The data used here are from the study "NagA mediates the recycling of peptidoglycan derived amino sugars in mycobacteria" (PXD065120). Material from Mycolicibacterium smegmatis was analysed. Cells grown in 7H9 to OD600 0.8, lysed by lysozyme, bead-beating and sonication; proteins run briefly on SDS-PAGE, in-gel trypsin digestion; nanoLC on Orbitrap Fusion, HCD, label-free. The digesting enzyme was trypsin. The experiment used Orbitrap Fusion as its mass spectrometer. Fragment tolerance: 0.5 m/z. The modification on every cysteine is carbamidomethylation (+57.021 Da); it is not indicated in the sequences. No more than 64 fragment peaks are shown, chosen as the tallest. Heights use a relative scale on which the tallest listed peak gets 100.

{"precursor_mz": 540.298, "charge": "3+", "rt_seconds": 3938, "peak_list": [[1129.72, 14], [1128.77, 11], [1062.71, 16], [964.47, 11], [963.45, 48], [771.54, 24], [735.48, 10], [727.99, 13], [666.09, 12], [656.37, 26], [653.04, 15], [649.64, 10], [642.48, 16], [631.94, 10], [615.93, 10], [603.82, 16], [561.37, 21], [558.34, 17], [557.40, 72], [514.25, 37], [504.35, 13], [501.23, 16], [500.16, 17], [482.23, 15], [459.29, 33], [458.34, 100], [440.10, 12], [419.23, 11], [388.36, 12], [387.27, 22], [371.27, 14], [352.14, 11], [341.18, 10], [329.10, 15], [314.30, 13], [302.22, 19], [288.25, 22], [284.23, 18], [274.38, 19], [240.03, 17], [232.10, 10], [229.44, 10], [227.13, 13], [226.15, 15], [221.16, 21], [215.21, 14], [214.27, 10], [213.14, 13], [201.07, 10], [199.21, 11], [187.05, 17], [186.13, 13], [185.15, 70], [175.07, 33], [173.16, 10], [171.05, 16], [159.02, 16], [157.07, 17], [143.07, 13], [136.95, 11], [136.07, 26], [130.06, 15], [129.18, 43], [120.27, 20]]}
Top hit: KLEQYGEDVVALVR (confidence 99%)
Elemental formula: C72H119N19O23
Precursor neutral mass: 1617.872 Da
Order not shown by the fragments: K1-E3, Q4-E7, L12-V13
Matched peaks:
136.07	immonium Y
175.07	y1
371.27	b3
387.27	y3
458.34	y4
459.29	y4 13C
482.23	b8(2+) or b4-NH3
557.40	y5
558.34	y5 13C
656.37	y6
771.54	y7
963.45	b8
964.47	b8 13C